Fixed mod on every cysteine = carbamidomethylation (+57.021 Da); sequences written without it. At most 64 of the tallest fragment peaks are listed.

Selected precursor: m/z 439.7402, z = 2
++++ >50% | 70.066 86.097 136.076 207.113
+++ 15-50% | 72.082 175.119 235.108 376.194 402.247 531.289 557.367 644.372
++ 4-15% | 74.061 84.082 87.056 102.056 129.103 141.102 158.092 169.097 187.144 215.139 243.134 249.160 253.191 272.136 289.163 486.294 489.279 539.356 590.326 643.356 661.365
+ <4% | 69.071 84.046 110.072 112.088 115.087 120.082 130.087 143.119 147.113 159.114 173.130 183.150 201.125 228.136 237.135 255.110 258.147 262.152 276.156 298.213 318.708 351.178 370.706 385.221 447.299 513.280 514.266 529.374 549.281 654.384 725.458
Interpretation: AYIEINR
Certainty: very strong
Elemental formula: C39H63N11O12 | Bond coverage: 5 of 6 | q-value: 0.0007 | Species: Homo sapiens
Labelled peaks:
mz,ion
175.12,y1 +R
289.16,y2 +N
402.25,y3 +I
531.29,y4 +E
644.37,y5 +I
235.11,b2 +AY
158.09,y1-17
272.14,y2-17
385.22,y3-17
513.28,y4-18
514.27,y4-17
207.11,a2
215.14,internal IE-28
228.14,internal IN
243.13,internal IE
84.05,imm E-18
86.10,imm L/I
87.06,imm N
102.06,imm E
112.09,imm R-17
136.08,imm Y

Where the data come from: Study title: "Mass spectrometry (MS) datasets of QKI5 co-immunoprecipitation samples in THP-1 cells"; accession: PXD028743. Sample origin: Homo sapiens. Recorded for this sample: strain: THP-1; material: nuclear lysate; treatment: anti-QKI5 immunoprecipitation. Enzyme used for proteolysis: trypsin. Acquisition details: instrument Q Exactive, fragmentation HCD.